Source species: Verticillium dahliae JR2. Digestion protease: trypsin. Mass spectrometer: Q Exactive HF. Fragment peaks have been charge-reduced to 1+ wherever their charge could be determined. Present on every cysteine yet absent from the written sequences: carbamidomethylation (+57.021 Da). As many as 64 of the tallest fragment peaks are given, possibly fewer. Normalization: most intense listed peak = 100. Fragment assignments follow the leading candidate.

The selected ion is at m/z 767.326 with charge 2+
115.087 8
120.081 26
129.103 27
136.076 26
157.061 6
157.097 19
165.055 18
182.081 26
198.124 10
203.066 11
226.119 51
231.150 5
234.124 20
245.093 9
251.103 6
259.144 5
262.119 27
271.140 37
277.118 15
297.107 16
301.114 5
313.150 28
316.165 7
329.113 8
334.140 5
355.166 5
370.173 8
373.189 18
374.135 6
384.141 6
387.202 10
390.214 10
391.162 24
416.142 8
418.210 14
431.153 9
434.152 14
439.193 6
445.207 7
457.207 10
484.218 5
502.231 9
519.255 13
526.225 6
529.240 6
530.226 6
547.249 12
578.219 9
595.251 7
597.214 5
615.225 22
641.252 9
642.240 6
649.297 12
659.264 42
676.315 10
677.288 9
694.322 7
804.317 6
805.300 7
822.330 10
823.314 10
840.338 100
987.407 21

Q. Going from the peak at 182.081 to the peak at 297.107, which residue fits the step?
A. It works out to 115.026, which fits aspartate (D) (residue mass 115.027).

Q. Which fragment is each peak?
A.
- y1, 182.081
- y2, 297.107
- y3, 384.141
- y6, 615.225
- y8, 840.338
- y9, 987.407
- b2, 157.097
- b3, 271.140
- b4, 418.210
- b5, 547.249
- b6, 694.322
- y6-H2O, 597.214
- y8-H2O, 822.330
- y8-NH3, 823.314
- b5-H2O, 529.240
- b5-NH3, 530.226
- b6-H2O, 676.315
- b6-NH3, 677.288
- a2, 129.103
- a4, 390.214
- a5, 519.255
- int PQ-CO, 198.124
- int SD, 203.066
- int PQ, 226.119
- int NF-CO, 234.124
- int NF, 262.119
- int FE, 277.118
- int PQS, 313.150
- int PQSG, 370.173
- int FPQ, 373.189
- int NFE, 391.162
- int PQSGS, 457.207
- int EFPQ, 502.231
- imm(F), 120.081
- imm(Y), 136.076

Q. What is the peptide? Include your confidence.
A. GVNFEFPQSGSSDY, probability 99%

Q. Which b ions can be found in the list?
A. b2, b3, b4, b5 and b6.

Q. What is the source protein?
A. 40S ribosomal protein S7 (BJF96_g3315, A0A2J8D313), residues 188 to 201.